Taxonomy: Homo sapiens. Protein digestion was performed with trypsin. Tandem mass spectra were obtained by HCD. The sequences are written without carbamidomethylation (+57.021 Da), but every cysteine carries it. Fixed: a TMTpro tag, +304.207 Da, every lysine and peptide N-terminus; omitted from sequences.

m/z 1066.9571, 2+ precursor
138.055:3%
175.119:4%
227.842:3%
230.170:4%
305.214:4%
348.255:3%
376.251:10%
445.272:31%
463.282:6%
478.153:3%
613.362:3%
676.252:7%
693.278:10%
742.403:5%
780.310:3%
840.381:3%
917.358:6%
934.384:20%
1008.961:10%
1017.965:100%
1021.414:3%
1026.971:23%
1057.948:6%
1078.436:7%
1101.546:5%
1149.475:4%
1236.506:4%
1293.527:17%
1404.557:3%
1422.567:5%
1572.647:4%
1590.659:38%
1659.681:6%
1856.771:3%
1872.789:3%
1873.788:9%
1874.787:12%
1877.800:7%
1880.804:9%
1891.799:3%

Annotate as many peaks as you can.
175.119 -> y1 +R, 693.278 -> y5, 780.310 -> y6 +S, 934.384 -> y8 +PG, 1021.414 -> y9 +S, 1078.436 -> y10 +G, 1149.475 -> y11 +A, 1236.506 -> y12 +S, 1293.527 -> y13 +G, 1422.567 -> y14 +E, 1590.659 -> y16 +PA, 376.251 -> b1 +A, 840.381 -> b5, 478.153 -> y3-NH3, 676.252 -> y5-NH3, 917.358 -> y8-NH3, 1404.557 -> y14-H2O, 1572.647 -> y16-H2O, 1659.681 -> y17-H3PO4, 445.272 -> b2-H3PO4, 613.362 -> b4-H3PO4, 742.403 -> b5-H3PO4, 1101.546 -> b10-H3PO4, 348.255 -> a1, 1017.965 -> p-H3PO4^2, 1057.948 -> p-H2O^2, 305.214 -> tag ion

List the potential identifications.
AS[Phospho]PAEGSAGSPGSPTCCR
Conf.: 99%

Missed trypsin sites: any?
No site was missed.